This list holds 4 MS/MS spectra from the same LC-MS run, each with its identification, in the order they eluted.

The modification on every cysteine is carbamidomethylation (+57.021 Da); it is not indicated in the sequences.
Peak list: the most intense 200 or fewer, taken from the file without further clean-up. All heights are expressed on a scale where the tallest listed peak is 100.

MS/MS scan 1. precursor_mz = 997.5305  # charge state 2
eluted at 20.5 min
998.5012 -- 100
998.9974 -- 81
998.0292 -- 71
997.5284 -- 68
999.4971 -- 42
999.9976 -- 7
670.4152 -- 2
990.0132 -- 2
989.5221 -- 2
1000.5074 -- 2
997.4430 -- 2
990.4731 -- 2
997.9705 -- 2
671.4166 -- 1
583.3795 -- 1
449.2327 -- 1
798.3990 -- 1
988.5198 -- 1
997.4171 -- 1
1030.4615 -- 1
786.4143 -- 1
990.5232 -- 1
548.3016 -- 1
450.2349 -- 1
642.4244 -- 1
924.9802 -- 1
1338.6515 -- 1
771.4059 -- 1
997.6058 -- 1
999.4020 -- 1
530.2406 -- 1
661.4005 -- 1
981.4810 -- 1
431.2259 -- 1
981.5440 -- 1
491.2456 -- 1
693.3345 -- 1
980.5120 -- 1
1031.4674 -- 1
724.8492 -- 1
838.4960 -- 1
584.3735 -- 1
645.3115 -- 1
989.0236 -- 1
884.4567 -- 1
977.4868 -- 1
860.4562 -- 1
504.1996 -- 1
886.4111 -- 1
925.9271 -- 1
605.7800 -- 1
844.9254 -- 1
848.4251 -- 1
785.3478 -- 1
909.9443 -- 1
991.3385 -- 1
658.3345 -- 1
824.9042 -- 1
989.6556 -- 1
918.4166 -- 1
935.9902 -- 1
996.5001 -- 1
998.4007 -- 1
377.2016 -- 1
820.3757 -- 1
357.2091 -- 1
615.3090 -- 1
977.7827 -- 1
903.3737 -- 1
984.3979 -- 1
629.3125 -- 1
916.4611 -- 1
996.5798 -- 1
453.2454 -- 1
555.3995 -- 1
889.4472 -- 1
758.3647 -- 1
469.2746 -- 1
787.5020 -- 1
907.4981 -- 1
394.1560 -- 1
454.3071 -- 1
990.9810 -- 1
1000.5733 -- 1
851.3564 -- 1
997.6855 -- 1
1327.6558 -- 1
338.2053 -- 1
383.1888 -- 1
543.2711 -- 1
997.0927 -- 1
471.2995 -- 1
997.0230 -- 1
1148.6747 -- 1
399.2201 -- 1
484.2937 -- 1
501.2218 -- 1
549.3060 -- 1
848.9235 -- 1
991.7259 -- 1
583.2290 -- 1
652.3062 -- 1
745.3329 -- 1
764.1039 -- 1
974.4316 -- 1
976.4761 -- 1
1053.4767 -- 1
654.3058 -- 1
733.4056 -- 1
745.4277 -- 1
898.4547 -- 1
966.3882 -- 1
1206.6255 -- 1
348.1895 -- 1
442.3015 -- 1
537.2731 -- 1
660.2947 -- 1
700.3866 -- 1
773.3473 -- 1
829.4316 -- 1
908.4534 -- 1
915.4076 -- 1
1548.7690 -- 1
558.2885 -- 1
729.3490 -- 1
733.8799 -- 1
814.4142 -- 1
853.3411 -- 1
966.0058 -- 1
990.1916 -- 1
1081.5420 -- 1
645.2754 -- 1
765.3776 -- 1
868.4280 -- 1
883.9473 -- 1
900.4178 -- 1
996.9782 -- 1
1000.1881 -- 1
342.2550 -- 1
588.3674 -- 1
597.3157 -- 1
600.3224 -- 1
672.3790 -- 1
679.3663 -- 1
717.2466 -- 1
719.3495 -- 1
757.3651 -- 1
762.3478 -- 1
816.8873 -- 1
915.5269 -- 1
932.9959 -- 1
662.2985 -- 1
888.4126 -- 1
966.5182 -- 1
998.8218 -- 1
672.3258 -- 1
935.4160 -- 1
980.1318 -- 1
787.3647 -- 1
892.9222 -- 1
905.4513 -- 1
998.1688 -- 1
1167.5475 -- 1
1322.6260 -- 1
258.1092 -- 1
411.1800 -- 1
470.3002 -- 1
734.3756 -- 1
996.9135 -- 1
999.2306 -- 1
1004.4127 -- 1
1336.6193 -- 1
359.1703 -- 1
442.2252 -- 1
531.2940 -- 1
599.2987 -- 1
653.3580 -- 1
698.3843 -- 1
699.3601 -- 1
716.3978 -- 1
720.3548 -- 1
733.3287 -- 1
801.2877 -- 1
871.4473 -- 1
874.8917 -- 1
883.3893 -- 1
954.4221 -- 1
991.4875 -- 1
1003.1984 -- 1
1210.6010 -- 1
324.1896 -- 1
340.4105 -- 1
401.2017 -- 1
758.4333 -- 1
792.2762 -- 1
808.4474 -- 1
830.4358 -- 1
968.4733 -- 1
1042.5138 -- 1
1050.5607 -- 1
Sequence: KVEILSPANHSVEVNTEK 85%
Fragment assignments:
b3 357.2091
y3 377.2016
a4 442.3015
b4 470.3002
y4 491.2456
b5 583.3795
y11-NH3²⁺ 605.7800
y12-NH3²⁺ 654.3058
b6 670.4152
b6 M+1 671.4166
y6 719.3495
y6 M+1 720.3548
b8 838.4960
y16²⁺ 883.9473
y8-NH3 888.4126
y8 905.4513
y17-NH3²⁺ 924.9802
p-H2O²⁺ 988.5198
p-H2O²⁺ M+1 989.0236
p²⁺ 997.5284
y9 1042.5138
Probable co-eluting peptide: AETVEKQEDGTFIVTSNK, charge 2, m/z 998.49; its peaks: y3 348.1895, b4 401.2017, y4 449.2327, b5 530.2406, y5 548.3016, b6 658.3345, y9 966.5182, b9 1030.4615, y10 1081.5420, y12 1338.6515

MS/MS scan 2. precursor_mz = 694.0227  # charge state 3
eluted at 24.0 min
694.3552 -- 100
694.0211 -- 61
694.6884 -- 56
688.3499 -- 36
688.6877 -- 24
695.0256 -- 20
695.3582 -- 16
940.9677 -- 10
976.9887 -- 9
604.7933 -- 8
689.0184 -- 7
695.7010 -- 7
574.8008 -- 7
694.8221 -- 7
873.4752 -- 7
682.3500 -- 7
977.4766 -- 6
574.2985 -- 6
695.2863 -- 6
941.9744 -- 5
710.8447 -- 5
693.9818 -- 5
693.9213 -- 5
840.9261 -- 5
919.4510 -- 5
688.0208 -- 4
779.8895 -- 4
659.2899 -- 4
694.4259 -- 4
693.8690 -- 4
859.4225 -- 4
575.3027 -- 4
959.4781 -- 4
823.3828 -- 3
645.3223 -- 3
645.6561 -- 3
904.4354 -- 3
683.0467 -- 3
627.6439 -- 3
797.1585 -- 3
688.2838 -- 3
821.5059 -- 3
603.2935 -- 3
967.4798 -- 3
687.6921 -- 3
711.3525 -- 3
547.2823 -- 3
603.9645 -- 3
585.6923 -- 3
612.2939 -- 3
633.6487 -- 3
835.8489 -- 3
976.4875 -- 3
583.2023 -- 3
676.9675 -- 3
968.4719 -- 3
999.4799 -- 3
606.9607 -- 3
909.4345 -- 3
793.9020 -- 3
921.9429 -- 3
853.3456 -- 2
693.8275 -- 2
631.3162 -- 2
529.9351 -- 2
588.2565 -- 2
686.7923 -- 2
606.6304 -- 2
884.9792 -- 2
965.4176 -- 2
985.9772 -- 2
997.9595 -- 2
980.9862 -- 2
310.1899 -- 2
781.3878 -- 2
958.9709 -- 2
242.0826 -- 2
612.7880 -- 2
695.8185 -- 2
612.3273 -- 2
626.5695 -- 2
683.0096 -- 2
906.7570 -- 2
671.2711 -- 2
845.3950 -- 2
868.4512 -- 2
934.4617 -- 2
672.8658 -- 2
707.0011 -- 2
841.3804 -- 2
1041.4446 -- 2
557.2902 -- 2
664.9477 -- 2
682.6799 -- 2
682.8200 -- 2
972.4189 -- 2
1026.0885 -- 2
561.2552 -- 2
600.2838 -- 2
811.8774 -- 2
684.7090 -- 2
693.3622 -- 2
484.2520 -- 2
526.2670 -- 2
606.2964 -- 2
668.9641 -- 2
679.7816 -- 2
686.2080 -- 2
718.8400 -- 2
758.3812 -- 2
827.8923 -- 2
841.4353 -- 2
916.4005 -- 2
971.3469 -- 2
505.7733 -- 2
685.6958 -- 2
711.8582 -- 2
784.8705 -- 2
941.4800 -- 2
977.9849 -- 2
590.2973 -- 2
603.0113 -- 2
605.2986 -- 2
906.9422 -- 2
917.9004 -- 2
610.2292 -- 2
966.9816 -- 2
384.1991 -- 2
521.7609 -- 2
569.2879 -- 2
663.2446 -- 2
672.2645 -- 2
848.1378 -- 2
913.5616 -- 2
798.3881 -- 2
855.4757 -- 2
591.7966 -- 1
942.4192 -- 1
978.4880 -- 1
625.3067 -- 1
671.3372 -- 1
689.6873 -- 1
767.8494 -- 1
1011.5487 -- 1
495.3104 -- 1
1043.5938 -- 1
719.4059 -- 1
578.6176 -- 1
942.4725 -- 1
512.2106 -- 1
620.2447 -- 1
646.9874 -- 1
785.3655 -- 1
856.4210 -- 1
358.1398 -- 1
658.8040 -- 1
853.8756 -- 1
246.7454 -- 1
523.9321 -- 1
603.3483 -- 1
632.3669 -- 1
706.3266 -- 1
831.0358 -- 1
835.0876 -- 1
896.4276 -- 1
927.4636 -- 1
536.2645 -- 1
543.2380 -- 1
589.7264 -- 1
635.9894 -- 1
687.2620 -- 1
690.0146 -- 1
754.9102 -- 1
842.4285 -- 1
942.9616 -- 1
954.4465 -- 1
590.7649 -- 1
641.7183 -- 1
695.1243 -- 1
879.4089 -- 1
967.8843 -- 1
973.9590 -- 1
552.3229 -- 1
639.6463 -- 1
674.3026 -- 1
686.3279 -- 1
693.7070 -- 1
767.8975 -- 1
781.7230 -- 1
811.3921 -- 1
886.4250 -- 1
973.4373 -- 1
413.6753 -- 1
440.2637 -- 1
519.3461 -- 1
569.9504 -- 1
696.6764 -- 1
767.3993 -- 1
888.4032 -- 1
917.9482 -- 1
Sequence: KAAEFLGTDHHEIHFTVK 99%
Fragment assignments:
y8²⁺ 505.7733
b5 547.2823
y9²⁺ 574.2985
y9²⁺ M+1 574.8008
y9²⁺ M+2 575.3027
y15³⁺ 603.9645
y16³⁺ 627.6439
y11²⁺ 682.3500
p-H2O³⁺ 688.0208
p-NH3³⁺ 688.3499
p-NH3³⁺ M+1 688.6877
p-NH3³⁺ M+2 689.0184
p³⁺ 694.0211
p³⁺ M+1 694.3552
p³⁺ M+2 694.6884
p³⁺ M+3 695.0256
y12²⁺ 710.8447
y12²⁺ M+1 711.3525
y12²⁺ M+2 711.8582
y13-H2O²⁺ 758.3812
y13²⁺ 767.3993
y13²⁺ M+1 767.8975
b14-H2O²⁺ 784.8705
b14-H2O²⁺ M+1 785.3655
b14²⁺ 793.9020
y14²⁺ 840.9261
y14²⁺ M+1 841.4353
y7-H2O 855.4757
y7 873.4752
y15-H2O²⁺ 896.4276
b16-NH3²⁺ 909.4345
b16²⁺ 917.9482
y16²⁺ 940.9677
b17-NH3²⁺ 958.9709
b17-NH3²⁺ M+1 959.4781
b17²⁺ 967.4798
y17²⁺ 976.4875

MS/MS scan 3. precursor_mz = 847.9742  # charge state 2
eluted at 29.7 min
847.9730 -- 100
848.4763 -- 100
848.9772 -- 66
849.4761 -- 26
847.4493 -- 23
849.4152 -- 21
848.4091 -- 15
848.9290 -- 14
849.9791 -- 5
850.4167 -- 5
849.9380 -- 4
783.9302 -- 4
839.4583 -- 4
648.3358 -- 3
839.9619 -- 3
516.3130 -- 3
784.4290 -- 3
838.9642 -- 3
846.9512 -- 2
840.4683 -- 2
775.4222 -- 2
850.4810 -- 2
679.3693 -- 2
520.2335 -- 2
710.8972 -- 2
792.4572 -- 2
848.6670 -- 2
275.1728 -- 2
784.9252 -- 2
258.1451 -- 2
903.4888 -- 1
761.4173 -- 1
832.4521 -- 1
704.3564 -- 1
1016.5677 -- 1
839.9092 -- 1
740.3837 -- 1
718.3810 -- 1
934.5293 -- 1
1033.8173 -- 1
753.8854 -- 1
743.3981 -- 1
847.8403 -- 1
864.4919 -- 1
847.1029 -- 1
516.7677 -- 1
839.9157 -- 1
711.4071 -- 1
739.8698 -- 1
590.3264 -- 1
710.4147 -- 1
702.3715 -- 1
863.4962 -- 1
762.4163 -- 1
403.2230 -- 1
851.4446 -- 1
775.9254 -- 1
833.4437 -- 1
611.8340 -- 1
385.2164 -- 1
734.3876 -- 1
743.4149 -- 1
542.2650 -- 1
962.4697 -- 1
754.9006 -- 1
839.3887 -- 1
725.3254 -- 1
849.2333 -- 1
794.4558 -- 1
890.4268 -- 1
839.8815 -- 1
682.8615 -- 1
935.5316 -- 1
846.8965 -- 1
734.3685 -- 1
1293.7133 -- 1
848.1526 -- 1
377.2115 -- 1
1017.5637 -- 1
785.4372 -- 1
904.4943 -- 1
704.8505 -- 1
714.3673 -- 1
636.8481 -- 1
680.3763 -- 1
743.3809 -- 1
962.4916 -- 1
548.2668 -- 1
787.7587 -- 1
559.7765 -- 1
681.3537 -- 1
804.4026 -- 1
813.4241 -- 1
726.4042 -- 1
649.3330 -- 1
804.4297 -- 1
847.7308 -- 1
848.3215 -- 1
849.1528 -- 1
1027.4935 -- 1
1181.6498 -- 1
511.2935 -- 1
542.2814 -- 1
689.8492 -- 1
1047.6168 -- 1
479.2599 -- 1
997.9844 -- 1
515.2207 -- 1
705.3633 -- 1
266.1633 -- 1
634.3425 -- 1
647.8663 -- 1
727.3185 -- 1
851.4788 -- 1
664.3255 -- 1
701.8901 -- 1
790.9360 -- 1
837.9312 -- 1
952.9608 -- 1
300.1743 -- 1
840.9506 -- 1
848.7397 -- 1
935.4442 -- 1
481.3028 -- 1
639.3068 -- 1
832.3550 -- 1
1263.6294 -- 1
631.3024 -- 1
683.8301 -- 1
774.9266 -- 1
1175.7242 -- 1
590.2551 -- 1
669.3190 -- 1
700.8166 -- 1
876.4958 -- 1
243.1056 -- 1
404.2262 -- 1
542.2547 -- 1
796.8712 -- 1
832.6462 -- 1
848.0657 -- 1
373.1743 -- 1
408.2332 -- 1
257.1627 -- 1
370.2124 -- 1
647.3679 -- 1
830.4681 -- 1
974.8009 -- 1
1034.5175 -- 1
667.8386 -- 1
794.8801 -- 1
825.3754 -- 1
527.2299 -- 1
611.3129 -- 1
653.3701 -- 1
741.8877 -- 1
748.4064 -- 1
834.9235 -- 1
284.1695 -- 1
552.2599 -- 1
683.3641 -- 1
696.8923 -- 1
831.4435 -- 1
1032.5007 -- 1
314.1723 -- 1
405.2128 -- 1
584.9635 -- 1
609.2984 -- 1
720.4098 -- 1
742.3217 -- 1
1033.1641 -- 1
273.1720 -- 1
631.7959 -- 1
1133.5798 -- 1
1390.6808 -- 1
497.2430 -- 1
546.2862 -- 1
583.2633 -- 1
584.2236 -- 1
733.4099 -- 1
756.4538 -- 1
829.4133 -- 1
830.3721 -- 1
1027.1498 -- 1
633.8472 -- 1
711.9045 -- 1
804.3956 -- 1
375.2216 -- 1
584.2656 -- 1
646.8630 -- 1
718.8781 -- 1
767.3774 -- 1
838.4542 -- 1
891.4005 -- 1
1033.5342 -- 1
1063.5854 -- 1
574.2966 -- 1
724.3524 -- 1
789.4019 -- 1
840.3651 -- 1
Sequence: KFEDKLAALYIQQK 99%
Fragment assignments:
y2-H2O 257.1627
y2-NH3 258.1451
y2 275.1728
a3 377.2115
y3-H2O 385.2164
y3 403.2230
y3 M+1 404.2262
b3 405.2128
y4 516.3130
b4 520.2335
b10²⁺ 590.3264
b5-NH3 631.3024
b11²⁺ 646.8630
b11²⁺ M+1 647.3679
b11²⁺ M+2 647.8663
b5 648.3358
b5 M+1 649.3330
y5 679.3693
y5 M+1 680.3763
b12-H2O²⁺ 701.8901
b12-NH3²⁺ 702.3715
b12²⁺ 710.8972
b6-H2O 743.4149
b6 761.4173
b6 M+1 762.4163
b13²⁺ 774.9266
y6-NH3 775.4222
y13²⁺ 783.9302
y13²⁺ M+1 784.4290
y13²⁺ M+2 784.9252
y6 792.4572
b7 832.4521
p-H2O²⁺ 838.9642
p-NH3²⁺ 839.4583
p²⁺ 847.9730
y7 863.4962
b8 903.4888
b8 M+1 904.4943
y8 934.5293
y8 M+1 935.5316
b9 1016.5677
b9 M+1 1017.5637
y9 1047.6168
y10 1175.7242

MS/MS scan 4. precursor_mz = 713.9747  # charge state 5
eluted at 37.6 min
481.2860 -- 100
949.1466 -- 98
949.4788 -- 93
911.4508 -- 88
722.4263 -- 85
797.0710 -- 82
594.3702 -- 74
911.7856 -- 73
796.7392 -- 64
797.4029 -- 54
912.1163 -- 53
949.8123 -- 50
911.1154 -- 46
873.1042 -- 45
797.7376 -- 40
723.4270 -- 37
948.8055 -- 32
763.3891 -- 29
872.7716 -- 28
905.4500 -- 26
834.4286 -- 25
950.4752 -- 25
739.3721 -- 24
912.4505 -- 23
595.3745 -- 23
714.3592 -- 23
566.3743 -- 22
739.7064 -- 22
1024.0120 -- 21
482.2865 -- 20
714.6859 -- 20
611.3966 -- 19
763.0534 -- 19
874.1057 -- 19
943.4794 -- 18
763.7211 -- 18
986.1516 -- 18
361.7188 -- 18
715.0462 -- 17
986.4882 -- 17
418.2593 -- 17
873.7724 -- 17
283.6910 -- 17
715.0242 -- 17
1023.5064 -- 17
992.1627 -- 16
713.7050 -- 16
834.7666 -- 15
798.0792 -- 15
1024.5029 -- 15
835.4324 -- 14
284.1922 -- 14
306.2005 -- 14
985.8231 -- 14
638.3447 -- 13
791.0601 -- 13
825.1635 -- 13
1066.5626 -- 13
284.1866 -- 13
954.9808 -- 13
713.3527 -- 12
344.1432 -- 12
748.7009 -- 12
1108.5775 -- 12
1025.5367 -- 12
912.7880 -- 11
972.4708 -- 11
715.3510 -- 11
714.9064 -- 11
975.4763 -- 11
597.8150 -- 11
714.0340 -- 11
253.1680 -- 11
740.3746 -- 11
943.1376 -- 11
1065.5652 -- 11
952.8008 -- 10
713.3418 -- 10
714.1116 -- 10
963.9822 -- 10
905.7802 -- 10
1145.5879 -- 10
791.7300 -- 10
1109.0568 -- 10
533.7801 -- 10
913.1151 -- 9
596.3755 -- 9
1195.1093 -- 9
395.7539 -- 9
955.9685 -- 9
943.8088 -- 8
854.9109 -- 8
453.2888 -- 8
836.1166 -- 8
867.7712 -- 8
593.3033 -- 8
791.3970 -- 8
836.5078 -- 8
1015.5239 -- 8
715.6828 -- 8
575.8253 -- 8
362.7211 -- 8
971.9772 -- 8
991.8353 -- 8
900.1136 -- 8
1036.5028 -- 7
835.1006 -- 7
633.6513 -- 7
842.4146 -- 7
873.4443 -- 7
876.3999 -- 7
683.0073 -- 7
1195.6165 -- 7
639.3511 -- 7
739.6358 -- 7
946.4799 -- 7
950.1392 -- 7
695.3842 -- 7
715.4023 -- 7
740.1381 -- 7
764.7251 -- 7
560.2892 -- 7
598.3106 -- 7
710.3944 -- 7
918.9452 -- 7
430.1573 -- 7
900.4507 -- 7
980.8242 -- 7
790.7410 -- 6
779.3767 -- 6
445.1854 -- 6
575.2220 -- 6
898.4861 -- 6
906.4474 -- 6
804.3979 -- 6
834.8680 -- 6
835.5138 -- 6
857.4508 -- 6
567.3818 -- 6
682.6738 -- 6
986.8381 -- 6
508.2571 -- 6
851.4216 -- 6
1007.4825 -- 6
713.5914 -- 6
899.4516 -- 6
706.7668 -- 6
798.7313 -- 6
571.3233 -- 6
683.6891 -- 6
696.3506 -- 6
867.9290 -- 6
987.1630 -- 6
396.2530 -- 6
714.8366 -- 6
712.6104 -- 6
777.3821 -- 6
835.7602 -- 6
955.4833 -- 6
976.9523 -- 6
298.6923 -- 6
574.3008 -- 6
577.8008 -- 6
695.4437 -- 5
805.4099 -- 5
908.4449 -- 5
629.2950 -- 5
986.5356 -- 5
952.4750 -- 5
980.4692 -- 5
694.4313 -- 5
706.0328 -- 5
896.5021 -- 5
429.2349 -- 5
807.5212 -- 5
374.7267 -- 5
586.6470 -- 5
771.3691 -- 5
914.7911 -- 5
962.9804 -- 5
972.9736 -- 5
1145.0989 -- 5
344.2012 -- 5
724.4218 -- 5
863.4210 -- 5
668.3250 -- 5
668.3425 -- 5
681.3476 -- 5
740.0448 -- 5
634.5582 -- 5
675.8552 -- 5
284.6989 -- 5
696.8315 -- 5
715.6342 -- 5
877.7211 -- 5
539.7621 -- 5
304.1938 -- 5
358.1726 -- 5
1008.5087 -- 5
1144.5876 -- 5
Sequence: IRPNIQLDDITAGIHNNYELHLEQVEQHKK 90%
Fragment assignments:
b2-NH3 253.1680
int LDD 344.1432
b6²⁺ 361.7188
b7²⁺ 418.2593
a4 453.2888
b4 481.2860
b4 M+1 482.2865
a5 566.3743
a5 M+1 567.3818
b5 594.3702
b5 M+1 595.3745
b5 M+2 596.3755
y10²⁺ 638.3447
y16³⁺ 682.6738
y16³⁺ M+1 683.0073
b18³⁺ 683.6891
a6 694.4313
b13-H2O²⁺ 695.3842
b6 722.4263
b6 M+1 723.4270
y18³⁺ 739.3721
y18³⁺ M+1 739.7064
y18³⁺ M+2 740.0448
y18³⁺ M+3 740.3746
y19³⁺ 763.0534
y19³⁺ M+1 763.3891
y19³⁺ M+2 763.7211
y20³⁺ 796.7392
y20³⁺ M+1 797.0710
y20³⁺ M+2 797.4029
y20³⁺ M+3 797.7376
a7 807.5212
y21³⁺ 834.4286
y21³⁺ M+1 834.7666
y21³⁺ M+2 835.1006
y21³⁺ M+3 835.4324
b7 835.5138
y22³⁺ 872.7716
y22³⁺ M+1 873.1042
y22³⁺ M+2 873.4443
y22³⁺ M+3 873.7724
y7 896.5021
y23³⁺ 911.1154
y23³⁺ M+1 911.4508
y23³⁺ M+2 911.7856
y23³⁺ M+3 912.1163
y15-NH3²⁺ 946.4799
y24³⁺ 948.8055
y24³⁺ M+1 949.1466
y24³⁺ M+2 949.4788
y24³⁺ M+3 949.8123
y15²⁺ 954.9808
y15²⁺ M+1 955.4833
y8-NH3 1008.5087
y16²⁺ 1023.5064
y16²⁺ M+1 1024.0120
y8 1025.5367
b9 1065.5652
b9 M+1 1066.5626
y18²⁺ 1108.5775

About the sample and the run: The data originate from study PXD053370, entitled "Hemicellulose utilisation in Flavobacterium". Material from Flavobacterium sp. F52 was analysed. Recorded for this sample: strain: DSM2064 (UW101); material: whole cells; medium: minimal A medium with glucose. Digestion was done with trypsin. The measurements were made on Orbitrap Fusion.